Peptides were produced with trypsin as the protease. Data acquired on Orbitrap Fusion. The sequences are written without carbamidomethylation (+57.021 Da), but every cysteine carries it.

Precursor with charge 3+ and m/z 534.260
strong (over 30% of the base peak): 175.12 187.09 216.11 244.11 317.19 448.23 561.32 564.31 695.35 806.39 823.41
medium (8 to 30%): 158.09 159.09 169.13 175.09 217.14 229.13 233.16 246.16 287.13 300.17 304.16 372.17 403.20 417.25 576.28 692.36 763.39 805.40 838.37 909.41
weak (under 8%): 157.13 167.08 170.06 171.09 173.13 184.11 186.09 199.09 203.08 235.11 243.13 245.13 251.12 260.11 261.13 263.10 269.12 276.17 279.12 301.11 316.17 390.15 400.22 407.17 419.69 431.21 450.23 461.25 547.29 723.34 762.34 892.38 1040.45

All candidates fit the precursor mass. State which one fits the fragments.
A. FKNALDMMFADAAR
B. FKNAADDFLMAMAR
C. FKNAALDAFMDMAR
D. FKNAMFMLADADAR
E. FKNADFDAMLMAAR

E, which is FKNADFDAMLMAAR.

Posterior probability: 99%
Fragment ions: y4 (448.23) | a6 (695.35) | y5 (561.32) | y1 (175.12) | y3 (317.19) | y6 (692.36) | y1-NH3 (158.09) | b8 (909.41) | b5 (576.28) | y7 (763.39) | y2-NH3 (229.13) | y3-NH3 (300.17) | b7 (838.37) | y2 (246.16) | b2 (276.17) | b9 (1040.45) | y4-NH3 (431.21) | b6 (723.34) | b4 (461.25) | b7²⁺ (419.69) | AML internal (316.17) | b8-NH3 (892.38) | NAD internal (301.11)